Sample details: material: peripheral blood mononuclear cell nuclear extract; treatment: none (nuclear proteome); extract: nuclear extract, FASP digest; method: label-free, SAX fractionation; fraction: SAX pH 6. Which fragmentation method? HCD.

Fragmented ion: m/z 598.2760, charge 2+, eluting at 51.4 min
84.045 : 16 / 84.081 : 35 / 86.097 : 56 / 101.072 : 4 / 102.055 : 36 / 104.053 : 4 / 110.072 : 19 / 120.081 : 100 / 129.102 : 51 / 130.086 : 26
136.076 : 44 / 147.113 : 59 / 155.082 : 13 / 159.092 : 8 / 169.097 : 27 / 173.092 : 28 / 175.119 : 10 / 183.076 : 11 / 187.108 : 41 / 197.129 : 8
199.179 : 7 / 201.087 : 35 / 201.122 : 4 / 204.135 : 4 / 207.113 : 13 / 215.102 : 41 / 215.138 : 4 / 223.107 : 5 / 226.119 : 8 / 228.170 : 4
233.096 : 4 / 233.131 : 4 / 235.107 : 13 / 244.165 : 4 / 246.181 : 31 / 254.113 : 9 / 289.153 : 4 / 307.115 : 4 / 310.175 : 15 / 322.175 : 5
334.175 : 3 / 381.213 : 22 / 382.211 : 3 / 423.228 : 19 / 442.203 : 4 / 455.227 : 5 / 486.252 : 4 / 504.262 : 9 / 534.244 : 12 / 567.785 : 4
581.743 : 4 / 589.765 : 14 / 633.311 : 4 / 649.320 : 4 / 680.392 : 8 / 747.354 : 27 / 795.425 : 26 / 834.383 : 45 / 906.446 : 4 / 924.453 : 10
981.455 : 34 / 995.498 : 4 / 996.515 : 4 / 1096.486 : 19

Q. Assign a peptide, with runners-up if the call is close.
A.
#1 VDFSNEEEVK (prob. 0.99)

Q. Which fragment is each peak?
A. 120.081 [imm(F)] | 147.113 [y1] | 129.102 [y1-H2O] | 834.383 [y7] | 215.102 [b2] | 187.108 [a2] | 102.055 [imm(E)] | 84.081 [imm(K-NH3)] | 981.455 [y8] | 246.181 [y2] | 747.354 [y6] | 130.086 [y1-NH3] | 1096.486 [y9] | 84.045 [imm(E-H2O)] | 589.765 [parent-NH3^2+] | 235.107 [int FS] | 207.113 [int FS-CO] | 504.262 [y4] | 486.252 [y4-H2O] | 633.311 [y5] | 228.170 [y2-H2O] | 334.175 [a3]

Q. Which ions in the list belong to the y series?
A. y1, y2, y4, y5, y6, y7, y8 and y9.